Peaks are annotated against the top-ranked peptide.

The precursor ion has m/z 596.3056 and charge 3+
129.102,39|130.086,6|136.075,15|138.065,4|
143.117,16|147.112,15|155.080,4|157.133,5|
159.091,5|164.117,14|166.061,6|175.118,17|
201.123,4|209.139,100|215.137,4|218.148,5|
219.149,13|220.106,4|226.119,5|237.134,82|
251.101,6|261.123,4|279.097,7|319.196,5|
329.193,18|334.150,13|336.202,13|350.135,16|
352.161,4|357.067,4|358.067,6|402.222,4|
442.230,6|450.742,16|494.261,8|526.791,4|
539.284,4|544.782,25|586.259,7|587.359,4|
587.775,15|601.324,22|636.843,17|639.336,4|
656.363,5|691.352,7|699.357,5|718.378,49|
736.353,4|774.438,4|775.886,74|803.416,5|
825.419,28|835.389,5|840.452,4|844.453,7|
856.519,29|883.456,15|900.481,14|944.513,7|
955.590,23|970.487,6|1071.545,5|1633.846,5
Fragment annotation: {"175.118": "y1 +R", "329.193": "y3 +PG", "656.363": "y7", "803.416": "y8 +F", "402.222": "y8²⁺", "900.481": "y9 +P", "450.742": "y9²⁺", "494.261": "y10²⁺ +S", "544.782": "y11²⁺ +T", "601.324": "y12²⁺ +I", "636.843": "y13²⁺ +A", "718.378": "y14²⁺ +Y", "775.886": "y15²⁺ +D", "825.419": "y16²⁺ +V", "237.134": "b2 +HV", "352.161": "b3 +D", "586.259": "b5 +YA", "699.357": "b6 +I", "639.336": "y7-NH3", "883.456": "y9-NH3", "442.230": "y9-NH3²⁺", "970.487": "y10-NH3", "1071.545": "y11-NH3", "334.150": "b3-H2O", "209.139": "a2", "155.080": "internal PG", "215.137": "internal IT", "251.101": "internal DY-CO", "279.097": "internal DY", "350.135": "internal DYA", "136.075": "imm. Y"}
Putative IDs:
1) HVDYAITSPFGGGRPGR: confident, 99%
Modifications: none | Elemental formula: C79H119N25O23 | Mass error: +2.2 ppm | Explained intensity: 67% | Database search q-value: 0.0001 | From protein: Ribosomal protein RPS9 (TGGT1_248480, A0A125YWF5) | Protein's organism: Toxoplasma gondii | Observed mass: 1785.895 Da | Residues the ladder does not order: G11-R14, P15-G16

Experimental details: The sample material stems from Toxoplasma gondii GT1. Protease for the digest: trypsin. Spectrometer: Q Exactive Plus.